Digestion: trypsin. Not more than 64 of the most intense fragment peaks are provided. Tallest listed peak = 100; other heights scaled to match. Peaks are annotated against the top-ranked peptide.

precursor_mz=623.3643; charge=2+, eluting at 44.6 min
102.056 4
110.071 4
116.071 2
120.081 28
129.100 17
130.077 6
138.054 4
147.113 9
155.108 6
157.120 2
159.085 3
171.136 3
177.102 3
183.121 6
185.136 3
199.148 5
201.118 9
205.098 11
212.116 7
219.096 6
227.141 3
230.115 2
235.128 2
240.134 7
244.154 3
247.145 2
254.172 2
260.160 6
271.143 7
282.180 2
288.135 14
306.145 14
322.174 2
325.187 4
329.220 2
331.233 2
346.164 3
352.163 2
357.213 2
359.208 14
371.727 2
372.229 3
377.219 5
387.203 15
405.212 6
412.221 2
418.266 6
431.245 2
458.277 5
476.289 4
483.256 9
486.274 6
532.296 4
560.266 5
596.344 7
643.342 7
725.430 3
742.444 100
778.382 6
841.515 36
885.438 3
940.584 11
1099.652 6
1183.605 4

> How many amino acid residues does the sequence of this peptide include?
It has 12 residues.

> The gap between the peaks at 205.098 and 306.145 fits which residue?
The spacing of 101.047 matches threonine (T), whose residue mass is 101.048.

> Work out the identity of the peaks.
ion	m/z
y1+	147.113
y3+	331.233
y4+	418.266
y7+	742.444
y7++	371.727
y8+	841.515
y9+	940.584
b2+	205.098
b3+	306.145
b4+	405.212
b3-H2O+	288.135
b4-H2O+	387.203
b5-H2O+	486.274
a2+	177.102
a4+	377.219
internal PNL	325.187
internal GTVV	357.213
internal PNLS	412.221
internal PNLSA	483.256
internal PNLSAI	596.344
immonium F	120.081

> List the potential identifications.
{"FGTVVPNLSAIK": 0.99}